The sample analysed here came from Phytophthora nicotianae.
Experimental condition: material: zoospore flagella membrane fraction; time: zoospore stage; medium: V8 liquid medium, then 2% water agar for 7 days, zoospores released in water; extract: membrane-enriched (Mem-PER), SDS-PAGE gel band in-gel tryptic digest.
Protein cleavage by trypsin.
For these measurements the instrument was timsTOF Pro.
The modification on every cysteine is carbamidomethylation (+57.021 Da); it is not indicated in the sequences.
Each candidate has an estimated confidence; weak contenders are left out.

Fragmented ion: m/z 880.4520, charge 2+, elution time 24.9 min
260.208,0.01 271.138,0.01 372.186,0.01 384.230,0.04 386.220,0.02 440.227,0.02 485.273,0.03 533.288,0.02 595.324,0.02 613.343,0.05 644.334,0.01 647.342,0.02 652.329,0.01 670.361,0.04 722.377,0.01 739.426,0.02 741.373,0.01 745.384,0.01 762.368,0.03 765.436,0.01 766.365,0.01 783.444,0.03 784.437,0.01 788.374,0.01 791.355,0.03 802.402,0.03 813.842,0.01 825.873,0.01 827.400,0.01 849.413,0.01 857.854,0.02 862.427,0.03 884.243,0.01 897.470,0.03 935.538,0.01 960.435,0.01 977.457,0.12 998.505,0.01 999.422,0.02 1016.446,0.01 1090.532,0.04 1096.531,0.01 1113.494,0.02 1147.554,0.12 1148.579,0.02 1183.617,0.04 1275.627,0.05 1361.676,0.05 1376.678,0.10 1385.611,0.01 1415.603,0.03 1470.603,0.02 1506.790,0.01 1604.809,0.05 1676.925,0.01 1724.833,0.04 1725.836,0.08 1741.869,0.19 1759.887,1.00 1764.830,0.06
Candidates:
  GVNITQGLNTNDSADLK (secure)
Modified residues: none
Formula: C72H122N22O29
Calculated mass: 1758.8748 Da
Intensity explained: 63%
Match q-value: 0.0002
Precursor neutral mass: 1758.889 Da
Peptide ends: one end was not made by the enzyme
Order not shown by the fragments: G1-V2, N11-D12, S13-K17
Identified fragments: 1759.887 [prec]; 977.457 [y9]; 1147.554 [y11]; 1376.678 [y13]; 1275.627 [y12]; 384.230 [b4]; 670.361 [b7]; 1090.532 [y10]; 762.368 [y7]; 783.444 [b8]; 802.402 [y15²⁺]; 897.470 [b9]; 485.273 [b5]; 595.324 [b6-H2O]; 533.288 [y5]; 745.384 [y14²⁺]; 765.436 [b8-H2O]; 271.138 [b3]; 652.329 [b7-H2O]; 960.435 [y9-NH3]